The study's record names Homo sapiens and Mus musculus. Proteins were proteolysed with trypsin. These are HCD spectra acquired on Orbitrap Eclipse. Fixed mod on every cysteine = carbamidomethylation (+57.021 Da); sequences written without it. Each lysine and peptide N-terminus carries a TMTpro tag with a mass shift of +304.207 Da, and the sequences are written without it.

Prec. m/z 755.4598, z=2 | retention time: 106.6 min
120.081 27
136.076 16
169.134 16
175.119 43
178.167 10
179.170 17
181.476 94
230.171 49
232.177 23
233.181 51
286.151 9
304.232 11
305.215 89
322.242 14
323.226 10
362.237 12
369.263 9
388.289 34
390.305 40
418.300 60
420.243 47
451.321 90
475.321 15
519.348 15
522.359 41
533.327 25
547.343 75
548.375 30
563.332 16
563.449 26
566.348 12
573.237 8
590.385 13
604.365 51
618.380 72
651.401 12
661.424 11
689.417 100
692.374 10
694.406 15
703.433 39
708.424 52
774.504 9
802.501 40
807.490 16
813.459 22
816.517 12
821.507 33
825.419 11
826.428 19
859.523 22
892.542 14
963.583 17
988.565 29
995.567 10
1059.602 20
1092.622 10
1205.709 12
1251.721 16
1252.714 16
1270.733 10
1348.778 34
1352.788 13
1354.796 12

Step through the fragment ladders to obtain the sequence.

Taking the precursor at m/z 755.4598 with its charge of 2+, we get a neutral mass of 1508.905 Da.

Series: y; read from: C-terminus; start: water plus a proton (19.018):
y1 451.321: +432.303 = K(+304.21)
y2 522.359: +71.038 = A
y3 651.401: +129.042 = E
y4 708.424: +57.023 = G
y5 821.507: +113.083 = L/I
y6 892.542: +71.035 = A
y7 963.583: +71.041 = A
y8 1092.622: +129.039 = E
Delta mass, final y ion to intact peptide (MH+): 417.29 = L/I with the terminal +304.21

Reading the b ions from the N-terminus, with a proton (1.007) as the start:
b1 418.300: +417.293 = L/I with the terminal +304.21
b2 547.343: +129.043 = E
b3 618.380: +71.037 = A
b4 689.417: +71.037 = A
b5 802.501: +113.084 = L/I
b6 859.523: +57.022 = G
b7 988.565: +129.042 = E
b8 1059.602: +71.037 = A
Mass difference, last b ion to MH+ minus H2O: 432.30 = K(+304.21)

The peptide matched here is LEAALGEAK; its mass is calculated as 1508.906 Da. Telling L from I takes more than these masses.

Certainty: 0.99
What each peak is:
mz,ion
305.215,whole tag
390.305,a1
418.300,b1
451.321,y1
519.348,a2
522.359,y2
547.343,b2
590.385,a3
618.380,b3
651.401,y3
661.424,a4
689.417,b4
708.424,y4
774.504,a5
802.501,b5
821.507,y5
859.523,b6
892.542,y6
963.583,y7
988.565,b7
1059.602,b8
1092.622,y8